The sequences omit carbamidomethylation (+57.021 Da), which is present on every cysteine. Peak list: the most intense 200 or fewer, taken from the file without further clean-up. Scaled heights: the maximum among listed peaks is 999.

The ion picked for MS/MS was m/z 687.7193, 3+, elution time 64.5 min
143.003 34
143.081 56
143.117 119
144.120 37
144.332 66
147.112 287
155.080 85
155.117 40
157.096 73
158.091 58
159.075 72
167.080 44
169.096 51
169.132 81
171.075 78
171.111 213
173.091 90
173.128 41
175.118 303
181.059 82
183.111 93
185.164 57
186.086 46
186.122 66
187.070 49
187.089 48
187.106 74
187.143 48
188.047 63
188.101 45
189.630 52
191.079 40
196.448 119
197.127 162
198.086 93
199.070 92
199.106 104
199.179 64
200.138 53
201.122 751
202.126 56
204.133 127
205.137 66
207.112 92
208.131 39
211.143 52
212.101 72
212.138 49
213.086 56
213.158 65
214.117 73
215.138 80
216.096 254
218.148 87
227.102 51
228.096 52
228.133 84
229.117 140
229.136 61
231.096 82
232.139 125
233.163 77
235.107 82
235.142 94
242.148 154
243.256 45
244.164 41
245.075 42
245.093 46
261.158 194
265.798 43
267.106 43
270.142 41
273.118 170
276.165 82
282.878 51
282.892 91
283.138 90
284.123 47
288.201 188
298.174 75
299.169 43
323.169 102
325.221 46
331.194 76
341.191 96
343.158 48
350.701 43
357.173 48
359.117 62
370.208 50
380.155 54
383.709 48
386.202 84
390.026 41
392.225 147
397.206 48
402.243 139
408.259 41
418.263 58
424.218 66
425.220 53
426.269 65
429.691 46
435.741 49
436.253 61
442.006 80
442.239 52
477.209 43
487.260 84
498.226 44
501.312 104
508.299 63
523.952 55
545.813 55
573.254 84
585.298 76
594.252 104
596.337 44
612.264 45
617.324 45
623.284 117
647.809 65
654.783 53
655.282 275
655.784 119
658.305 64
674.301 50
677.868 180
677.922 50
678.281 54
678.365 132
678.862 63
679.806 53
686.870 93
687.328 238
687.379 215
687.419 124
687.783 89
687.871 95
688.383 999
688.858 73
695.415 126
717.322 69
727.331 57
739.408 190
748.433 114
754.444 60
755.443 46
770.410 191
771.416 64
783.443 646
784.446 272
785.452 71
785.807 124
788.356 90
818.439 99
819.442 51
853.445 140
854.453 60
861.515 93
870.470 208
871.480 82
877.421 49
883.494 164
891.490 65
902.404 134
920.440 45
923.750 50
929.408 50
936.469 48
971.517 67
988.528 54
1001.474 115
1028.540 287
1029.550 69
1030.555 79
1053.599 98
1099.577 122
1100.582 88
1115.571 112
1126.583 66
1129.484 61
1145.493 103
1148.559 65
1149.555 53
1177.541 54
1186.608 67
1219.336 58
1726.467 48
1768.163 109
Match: TPVKPPQITAGTSPGQVAVGR
How sure: confident, 99%
Modifications: none; Molecular formula: C90H153N27O28; Precursor mass error: -0.9 ppm; Share of listed intensity explained: 25%; Observed mass: 2060.136 Da
Annotated peaks:
y_8 783.443
y_1 175.118
y_11 1028.540
y_8 isotope 784.446
a_2 171.111
y_9 870.470
y_8++ 392.225
y_9-NH3 853.445
y_4 402.243
y_2 232.139
y_12 1099.577
b_7 748.433
b_2 199.106
y_5 501.312
int PPQ 323.169
y_17++ 818.439
b_8 861.515
int PGQ 283.138
y_12 isotope 1100.582
int AVG 228.133
y_9 isotope 871.480
y_11 2nd isotope 1030.555
b_3 298.174
y_8 2nd isotope 785.452
y_11 isotope 1029.550
y_10 971.517
b_4 426.269
b_10-H2O++ 508.299
int PPQI 436.253
y_9-NH3 isotope 854.453
y_1-NH3 158.091
b_11++ 545.813
y_9++ 435.741
y_8-NH3++ 383.709
int GTSP 343.158
int PVK 325.221
b_12++ 596.337
int QVA 299.169
b_4-H2O 408.259

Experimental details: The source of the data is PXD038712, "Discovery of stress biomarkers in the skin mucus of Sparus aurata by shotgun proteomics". The material is from Sparus aurata. Experimental condition: material: skin mucus; treatment: repeated net-handling. The peptides result from digestion with trypsin. Source instrument: Q Exactive.